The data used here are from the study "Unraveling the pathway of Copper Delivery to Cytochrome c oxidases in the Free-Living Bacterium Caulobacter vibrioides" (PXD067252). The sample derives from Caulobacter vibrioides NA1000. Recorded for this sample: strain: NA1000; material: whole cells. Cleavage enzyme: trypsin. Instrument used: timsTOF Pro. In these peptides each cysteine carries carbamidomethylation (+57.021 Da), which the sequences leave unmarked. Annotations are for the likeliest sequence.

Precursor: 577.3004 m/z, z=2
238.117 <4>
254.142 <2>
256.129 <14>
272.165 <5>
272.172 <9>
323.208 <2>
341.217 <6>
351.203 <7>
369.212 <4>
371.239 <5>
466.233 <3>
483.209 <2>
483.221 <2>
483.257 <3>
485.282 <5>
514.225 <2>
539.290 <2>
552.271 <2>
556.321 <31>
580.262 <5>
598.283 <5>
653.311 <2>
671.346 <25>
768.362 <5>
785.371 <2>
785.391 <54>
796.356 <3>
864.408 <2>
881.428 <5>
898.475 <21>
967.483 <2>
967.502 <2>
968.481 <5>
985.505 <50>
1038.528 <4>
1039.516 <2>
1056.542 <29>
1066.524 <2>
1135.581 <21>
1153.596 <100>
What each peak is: [(1153.596, "precursor"), (785.391, "y7"), (985.505, "y9"), (556.321, "y5"), (1056.542, "y10"), (671.346, "y6"), (898.475, "y8"), (256.129, "b3"), (272.172, "y2"), (351.203, "b4-H2O"), (341.217, "a4"), (768.362, "y7-NH3"), (598.283, "b6"), (968.481, "y9-NH3"), (485.282, "y4"), (371.239, "y3"), (238.117, "b3-H2O"), (369.212, "b4"), (1038.528, "y10-H2O"), (483.257, "b5"), (466.233, "b5-NH3"), (1039.516, "y10-NH3"), (539.290, "y5-NH3"), (967.502, "y9-H2O")]
Top candidate: PASLNDANVPR
Probability: 99%
PTMs: none; Molecular formula: C48H80N16O17; Precursor error: -2.2 ppm; Matched intensity: 86%; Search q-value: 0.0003; Protein: Old yellow enzyme (OYE)-family NADH:flavin oxidoreductase (CCNA_02213, A0A0H3C8H7); Species: Caulobacter vibrioides; Precursor neutral mass: 1152.586 Da; Residues whose order the peaks leave open: P10-R11